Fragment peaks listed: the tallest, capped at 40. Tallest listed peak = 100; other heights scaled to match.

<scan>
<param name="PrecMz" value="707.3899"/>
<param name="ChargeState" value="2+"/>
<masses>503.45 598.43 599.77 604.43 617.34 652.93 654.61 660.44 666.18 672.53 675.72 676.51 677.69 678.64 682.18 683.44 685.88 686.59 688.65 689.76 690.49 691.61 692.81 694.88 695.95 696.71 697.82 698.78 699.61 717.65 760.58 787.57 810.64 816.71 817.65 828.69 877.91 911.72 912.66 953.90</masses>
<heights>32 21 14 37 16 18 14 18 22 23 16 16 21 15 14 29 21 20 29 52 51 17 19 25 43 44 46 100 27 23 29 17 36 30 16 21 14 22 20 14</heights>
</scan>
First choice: ADVQAIVLTGANNK
Confidence: 0.90
Calculated monoisotopic mass: 1412.7623 Da | Explained intensity: 30% | Protein: Uncharacterized protein (SELMODRAFT_439712, D8R5A7) | Protein's organism: Selaginella moellendorffii | Neutral mass: 1412.765 Da | Order not fixed by the main ion series: A1-I6, G10-K14
Peak assignments: 503.45 [y5], 598.43 [b6], 604.43 [y6], 698.78 [precursor-H2O++], 717.65 [y7], 810.64 [b8], 816.71 [y8], 817.65 [y8 iso1], 911.72 [b9]

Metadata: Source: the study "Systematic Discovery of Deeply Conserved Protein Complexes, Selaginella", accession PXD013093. Species sampled: Selaginella moellendorffii. Co-fractionation mass spectrometry of a native protein extract from the spike moss Selaginella moellendorffii to discover conserved protein complexes. One extract from green tissue was separated by size exclusion chromatography and by a triple-column ion exchange series, and each fraction was analysed by LC-MS/MS. Protease for the digest: trypsin. Note that the instrument was Orbitrap Fusion Lumos. MS2 resolution: low (0.5 m/z tolerance).